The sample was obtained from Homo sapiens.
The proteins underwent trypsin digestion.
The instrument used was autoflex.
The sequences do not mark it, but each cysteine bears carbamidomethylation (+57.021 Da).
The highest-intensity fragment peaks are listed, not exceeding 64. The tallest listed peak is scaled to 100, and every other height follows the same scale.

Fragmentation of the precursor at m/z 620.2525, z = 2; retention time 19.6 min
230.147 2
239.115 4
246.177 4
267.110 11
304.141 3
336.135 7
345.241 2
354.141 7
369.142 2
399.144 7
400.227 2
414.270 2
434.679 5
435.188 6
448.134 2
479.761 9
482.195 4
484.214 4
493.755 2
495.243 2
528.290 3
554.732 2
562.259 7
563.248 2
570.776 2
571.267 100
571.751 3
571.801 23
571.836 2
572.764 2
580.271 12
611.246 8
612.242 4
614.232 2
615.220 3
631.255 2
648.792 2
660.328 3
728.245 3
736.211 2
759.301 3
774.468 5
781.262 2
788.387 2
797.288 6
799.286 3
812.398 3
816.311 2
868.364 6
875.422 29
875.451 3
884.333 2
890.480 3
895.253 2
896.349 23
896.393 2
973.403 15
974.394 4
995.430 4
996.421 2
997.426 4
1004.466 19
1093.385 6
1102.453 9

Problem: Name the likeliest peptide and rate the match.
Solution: HESQMDS[Phospho]VVK [confident, 99%]

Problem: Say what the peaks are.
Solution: 246.18 is y2, 973.40 is y8, 1102.45 is y9, 267.11 is b2, 354.14 is b3, 482.20 is b4, 895.25 is b7, 448.13 is b7^2+, 1093.39 is b9, 414.27 is y4-H3PO4, 660.33 is y6-H3PO4, 788.39 is y7-H3PO4, 868.36 is y7-H2O, 434.68 is y7-H2O^2+, 875.42 is y8-H3PO4, 1004.47 is y9-H3PO4, 336.14 is b3-H2O, 797.29 is b7-H3PO4, 399.14 is b7-H3PO4^2+, 896.35 is b8-H3PO4, 995.43 is b9-H3PO4, 239.12 is a2, 571.27 is parent-H3PO4^2+, 611.25 is parent-H2O^2+

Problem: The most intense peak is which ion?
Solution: The ion parent-H3PO4^2+ accounts for m/z 571.267: the whole peptide after loss of phosphoric acid.

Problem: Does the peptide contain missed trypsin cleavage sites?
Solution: Missed cleavages: none.

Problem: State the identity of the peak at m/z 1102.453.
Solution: For m/z 1102.453, the assignment is y9: the last 9 residues (ESQMDSVVK), charge 1+.